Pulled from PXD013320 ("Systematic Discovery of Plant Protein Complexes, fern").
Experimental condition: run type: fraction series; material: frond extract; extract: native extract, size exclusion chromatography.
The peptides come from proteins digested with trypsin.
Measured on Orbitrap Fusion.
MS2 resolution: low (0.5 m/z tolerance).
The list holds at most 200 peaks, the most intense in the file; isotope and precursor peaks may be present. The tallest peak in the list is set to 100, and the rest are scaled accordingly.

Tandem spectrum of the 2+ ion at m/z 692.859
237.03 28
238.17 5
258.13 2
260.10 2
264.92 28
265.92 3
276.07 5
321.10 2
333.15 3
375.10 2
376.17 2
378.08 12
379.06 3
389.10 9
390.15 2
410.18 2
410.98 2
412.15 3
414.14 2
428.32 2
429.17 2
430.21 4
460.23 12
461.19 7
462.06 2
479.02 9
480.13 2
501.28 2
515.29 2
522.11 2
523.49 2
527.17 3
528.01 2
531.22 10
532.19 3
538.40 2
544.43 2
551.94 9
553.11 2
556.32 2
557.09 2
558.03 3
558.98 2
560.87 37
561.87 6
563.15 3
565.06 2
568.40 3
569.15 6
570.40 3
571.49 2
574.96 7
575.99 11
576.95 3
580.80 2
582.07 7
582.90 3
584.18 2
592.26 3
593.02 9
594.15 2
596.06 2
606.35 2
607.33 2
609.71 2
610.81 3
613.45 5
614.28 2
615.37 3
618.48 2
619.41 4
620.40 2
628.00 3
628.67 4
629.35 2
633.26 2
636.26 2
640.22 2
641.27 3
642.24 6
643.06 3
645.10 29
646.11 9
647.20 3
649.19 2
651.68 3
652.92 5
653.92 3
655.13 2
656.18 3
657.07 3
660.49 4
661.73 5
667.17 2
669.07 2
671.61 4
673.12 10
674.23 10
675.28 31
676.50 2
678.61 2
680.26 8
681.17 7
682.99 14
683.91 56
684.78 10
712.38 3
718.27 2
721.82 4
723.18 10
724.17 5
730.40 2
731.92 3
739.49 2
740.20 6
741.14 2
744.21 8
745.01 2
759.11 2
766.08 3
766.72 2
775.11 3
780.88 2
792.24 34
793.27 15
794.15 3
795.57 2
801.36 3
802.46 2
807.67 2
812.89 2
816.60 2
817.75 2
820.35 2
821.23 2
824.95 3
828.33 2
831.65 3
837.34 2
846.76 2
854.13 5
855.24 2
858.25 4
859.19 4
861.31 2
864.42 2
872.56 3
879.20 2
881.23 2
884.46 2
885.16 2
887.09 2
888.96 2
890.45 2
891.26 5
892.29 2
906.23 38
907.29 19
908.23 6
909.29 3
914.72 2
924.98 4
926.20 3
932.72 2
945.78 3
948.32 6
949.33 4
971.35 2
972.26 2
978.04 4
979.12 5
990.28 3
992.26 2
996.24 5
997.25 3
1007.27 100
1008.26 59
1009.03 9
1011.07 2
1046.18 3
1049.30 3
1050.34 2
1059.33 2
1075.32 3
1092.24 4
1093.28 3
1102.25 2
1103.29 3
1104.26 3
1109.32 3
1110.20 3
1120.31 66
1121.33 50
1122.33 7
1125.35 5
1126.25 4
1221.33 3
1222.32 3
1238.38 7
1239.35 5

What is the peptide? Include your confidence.
TYITNFNAALEK
Confidence: near certain

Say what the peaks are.
237.03 [a2]; 264.92 [b2]; 276.07 [y2]; 378.08 [b3]; 379.06 [b3 M+1]; 389.10 [y3]; 390.15 [y3 M+1]; 460.23 [y4]; 479.02 [b4]; 480.13 [b4 M+1]; 531.22 [y5]; 532.19 [y5 M+1]; 560.87 [y10²⁺]; 565.06 [a5]; 575.99 [b5-NH3]; 576.95 [b5-NH3 M+1]; 593.02 [b5]; 594.15 [b5 M+1]; 645.10 [y6]; 646.11 [y6 M+1]; 683.91 [precursor-H2O²⁺]; 723.18 [b6-NH3]; 724.17 [b6-NH3 M+1]; 740.20 [b6]; 741.14 [b6 M+1]; 792.24 [y7]; 793.27 [y7 M+1]; 854.13 [b7]; 855.24 [b7 M+1]; 906.23 [y8]; 996.24 [b9]; 997.25 [b9 M+1]; 1007.27 [y9]; 1008.26 [y9 M+1]; 1109.32 [b10]; 1110.20 [b10 M+1]; 1120.31 [y10]; 1121.33 [y10 M+1]; 1238.38 [b11]; 1239.35 [b11 M+1]